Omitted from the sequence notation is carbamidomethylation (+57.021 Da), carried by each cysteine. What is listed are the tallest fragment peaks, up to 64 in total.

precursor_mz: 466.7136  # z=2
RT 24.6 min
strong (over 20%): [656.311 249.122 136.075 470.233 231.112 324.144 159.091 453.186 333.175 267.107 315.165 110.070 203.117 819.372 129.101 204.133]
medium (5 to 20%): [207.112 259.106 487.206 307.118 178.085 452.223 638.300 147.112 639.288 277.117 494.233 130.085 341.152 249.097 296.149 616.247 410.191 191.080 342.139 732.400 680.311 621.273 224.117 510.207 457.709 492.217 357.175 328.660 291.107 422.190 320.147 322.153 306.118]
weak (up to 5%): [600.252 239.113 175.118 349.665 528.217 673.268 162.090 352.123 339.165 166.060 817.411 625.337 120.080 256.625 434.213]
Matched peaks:
147.112  y1
204.133  y2
333.175  y3
470.233  y4
656.311  y5
328.660  y5^2+
819.372  y6
410.191  y6^2+
277.117  b2
600.252  b4
129.101  y1-H2O
130.085  y1-NH3
315.165  y3-H2O
452.223  y4-H2O
638.300  y5-H2O
639.288  y5-NH3
320.147  y5-NH3^2+
259.106  b2-H2O
249.122  a2
457.709  parent-H2O^2+
239.113  internal HE-CO
249.097  internal HE-H2O
267.107  internal HE
296.149  internal WH-CO
324.144  internal WH
453.186  internal WHE
487.206  internal YWH
510.207  internal WHEG
616.247  internal YWHE
110.070  imm(H)
136.075  imm(Y)
159.091  imm(W)
Top hit: (ac)-AYWHEGK, probability 85%
Modifications: acetylation on the N-terminus; Elemental formula: C44H57N11O12; Error: -6.6 ppm; Bonds covered: 6 of 6; Precursor neutral mass: 931.413 Da

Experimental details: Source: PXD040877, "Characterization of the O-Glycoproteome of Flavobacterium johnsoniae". Species sampled: Flavobacterium johnsoniae UW101. Conditions of this sample: strain: UW101; material: soluble fraction; extract: SDS-PAGE gel bands, trypsin digest. Peptides were generated by digestion with trypsin. MS/MS acquired on Orbitrap Fusion Lumos.